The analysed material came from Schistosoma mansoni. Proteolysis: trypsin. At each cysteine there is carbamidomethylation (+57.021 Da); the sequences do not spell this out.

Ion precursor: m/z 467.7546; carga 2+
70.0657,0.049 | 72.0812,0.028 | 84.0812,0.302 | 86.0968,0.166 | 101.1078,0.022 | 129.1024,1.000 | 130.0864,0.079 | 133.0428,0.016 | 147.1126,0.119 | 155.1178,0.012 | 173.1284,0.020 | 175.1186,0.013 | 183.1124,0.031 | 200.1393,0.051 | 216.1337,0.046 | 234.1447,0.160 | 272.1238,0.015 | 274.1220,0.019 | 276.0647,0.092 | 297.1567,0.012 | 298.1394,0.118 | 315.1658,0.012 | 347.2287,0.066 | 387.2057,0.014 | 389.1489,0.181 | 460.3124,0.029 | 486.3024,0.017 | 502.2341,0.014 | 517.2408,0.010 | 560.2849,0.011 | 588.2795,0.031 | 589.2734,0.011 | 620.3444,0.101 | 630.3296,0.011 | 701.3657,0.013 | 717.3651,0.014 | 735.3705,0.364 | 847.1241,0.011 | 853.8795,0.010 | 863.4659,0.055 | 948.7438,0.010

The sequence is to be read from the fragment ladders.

The neutral mass calculated from the precursor m/z 467.7546 and charge 2+ is 933.495 Da.

Here is the y series, read from the C-terminus and starting from water plus a proton (19.018):
y1 147.1126: +128.0948 = K
y2 234.1447: +87.0321 = S
y3 347.2287: +113.0840 = L/I
y4 460.3124: +113.0837 = L/I
y5 620.3444: +160.0320 = C(+57.02)
y6 735.3705: +115.0261 = D
y7 863.4659: +128.0954 = K
Remaining mass between the last y ion and MH+: 71.04 = A

b ladder from the N-terminus, baseline proton = 1.007:
b2 200.1393: +199.1320 = maybe A + K; order not shown
b3 315.1658: +115.0265 = D
b5 588.2795: +273.1137 = maybe C(+57.02) + L/I, or S + W; order not shown
b6 701.3657: +113.0862 = L/I
Between the last b ion and the whole peptide (MH+ - H2O): 215.13 = maybe K + S; order not shown

With a calculated mass of 933.495 Da, AKDCLLSK is the matched peptide. The mass differences alone cannot distinguish L from I.

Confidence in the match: confident
Assignments:
147.11,y1
234.14,y2
347.23,y3
460.31,y4
620.34,y5
735.37,y6
863.47,y7
200.14,b2
315.17,b3
588.28,b5
701.37,b6
129.10,y1-H2O
130.09,y1-NH3
216.13,y2-H2O
717.37,y6-H2O
183.11,b2-NH3
297.16,b3-H2O
298.14,b3-NH3
560.28,a5
274.12,int CL
276.06,int DC
387.21,int CLL
389.15,int DCL
502.23,int DCLL
517.24,int KDCL
84.08,imm K-NH3
86.10,imm L/I
101.11,imm K
133.04,imm C(cam)